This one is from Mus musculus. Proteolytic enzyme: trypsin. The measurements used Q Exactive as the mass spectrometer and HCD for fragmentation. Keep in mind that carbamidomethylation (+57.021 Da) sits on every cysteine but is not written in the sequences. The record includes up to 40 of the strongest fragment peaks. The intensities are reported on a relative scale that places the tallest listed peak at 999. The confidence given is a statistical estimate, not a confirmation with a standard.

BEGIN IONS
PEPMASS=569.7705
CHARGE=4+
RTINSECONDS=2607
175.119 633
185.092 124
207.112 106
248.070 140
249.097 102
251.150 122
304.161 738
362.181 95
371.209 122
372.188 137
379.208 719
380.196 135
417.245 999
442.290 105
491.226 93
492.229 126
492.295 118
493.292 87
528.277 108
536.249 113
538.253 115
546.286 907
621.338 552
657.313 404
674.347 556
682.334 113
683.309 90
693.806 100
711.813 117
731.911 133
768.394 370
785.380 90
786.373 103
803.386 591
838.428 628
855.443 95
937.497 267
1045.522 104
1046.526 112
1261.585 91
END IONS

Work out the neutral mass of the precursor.
2275.053 Da, the result of (m/z minus 1.00728) times 4.

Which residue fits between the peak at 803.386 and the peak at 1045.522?
The interval measures 242.136 and matches lysine (K) with a diglycine remnant of ubiquitin, residue mass 242.138.

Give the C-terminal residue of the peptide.
R, that is, arginine.

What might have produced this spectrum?
IQHLEFSCSEK(gg)EQEIER - almost certain

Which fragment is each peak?
y(1) (175.119), y(2) (304.161), y(3) (417.245), y(4) (546.286), y(5) (674.347), y(6) (803.386), y(7) (1045.522), y(9) (1261.585), b(3) (379.208), b(4) (492.295), b(5) (621.338), b(6) (768.394), b(7) (855.443), y(4)-H2O (528.277), y(5)-NH3 (657.313), y(6)-H2O (785.380), y(6)-NH3 (786.373), b(3)-NH3 (362.181), int(SC) (248.070), int(HL) (251.150), int(EK(gg)) (372.188), y(7) isotope (1046.526)

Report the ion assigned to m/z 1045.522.
That peak, m/z 1045.522, is y(7): the last 7 residues (KEQEIER), charge 1+.

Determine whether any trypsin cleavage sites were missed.
There are none.

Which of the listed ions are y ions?
y1, y2, y3, y4, y5, y6, y7 and y9.

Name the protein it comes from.
Voltage-gated hydrogen channel 1 (Hvcn1, Q3U2S8), residues 238 to 254.